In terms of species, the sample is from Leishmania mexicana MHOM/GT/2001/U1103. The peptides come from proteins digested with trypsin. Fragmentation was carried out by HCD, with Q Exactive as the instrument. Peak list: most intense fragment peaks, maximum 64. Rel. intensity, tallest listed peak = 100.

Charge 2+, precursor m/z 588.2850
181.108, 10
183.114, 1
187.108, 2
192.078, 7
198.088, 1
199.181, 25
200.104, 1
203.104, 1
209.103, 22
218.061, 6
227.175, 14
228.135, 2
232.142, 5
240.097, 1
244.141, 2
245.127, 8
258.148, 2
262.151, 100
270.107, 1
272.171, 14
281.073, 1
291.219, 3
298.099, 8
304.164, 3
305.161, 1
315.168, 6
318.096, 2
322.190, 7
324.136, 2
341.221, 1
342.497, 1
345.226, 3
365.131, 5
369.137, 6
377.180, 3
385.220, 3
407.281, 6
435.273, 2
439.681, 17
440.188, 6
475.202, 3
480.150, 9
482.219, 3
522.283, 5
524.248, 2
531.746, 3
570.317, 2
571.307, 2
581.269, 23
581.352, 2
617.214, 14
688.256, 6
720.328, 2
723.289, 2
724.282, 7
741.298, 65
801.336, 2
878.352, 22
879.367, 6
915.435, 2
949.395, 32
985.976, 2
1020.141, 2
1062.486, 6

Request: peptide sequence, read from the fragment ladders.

For precursor m/z 588.2850 and charge 2+: neutral mass 1174.555 Da.

y ladder, starting at 19.018 for water plus a proton, read from the C-terminus:
y2 262.151: +243.133 = possibly D + K, or R + S (order not shown)
y3 377.180: +115.029 = D
y4 524.248: +147.068 = F
y5 581.269: +57.021 = G
y6 741.298: +160.029 = C(+57.02)
y7 878.352: +137.054 = H
y8 949.395: +71.043 = A
y9 1062.486: +113.091 = L/I
Step from the final y ion to the whole peptide (MH+): 113.08 = L/I

The b-ion series, read from the N-terminus, with a start of 1.007 (one proton):
b2 227.175: +226.168 = a mass that would fit L/I + L/I
b4 435.273: +208.098 = possibly A + H (order not shown)

Putting the steps together: LLAHC[Carbamidomethyl]GFD[243.133]. This is not a full sequence. L = Leu or Ile.

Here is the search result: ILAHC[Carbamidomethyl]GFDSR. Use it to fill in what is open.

SR accounts for the 243.133 gap (calc. 243.133).
Peptide mass: 1174.555 Da (calculated).

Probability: 0.99
Fragment assignments: 262.151: y2+ | 377.180: y3+ | 524.248: y4+ | 581.269: y5+ | 741.298: y6+ | 878.352: y7+ | 439.681: y7++ | 949.395: y8+ | 475.202: y8++ | 1062.486: y9+ | 531.746: y9++ | 227.175: b2+ | 435.273: b4+ | 244.141: y2-H2O+ | 245.127: y2-NH3+ | 723.289: y6-H2O+ | 724.282: y6-NH3+ | 199.181: a2+ | 181.108: internal AH-CO | 209.103: internal AH | 218.061: internal C[Carbamidomethyl]G | 298.099: internal HC[Carbamidomethyl] | 322.190: internal LAH | 365.131: internal C[Carbamidomethyl]GF | 369.137: internal AHC[Carbamidomethyl] | 482.219: internal LAHC[Carbamidomethyl]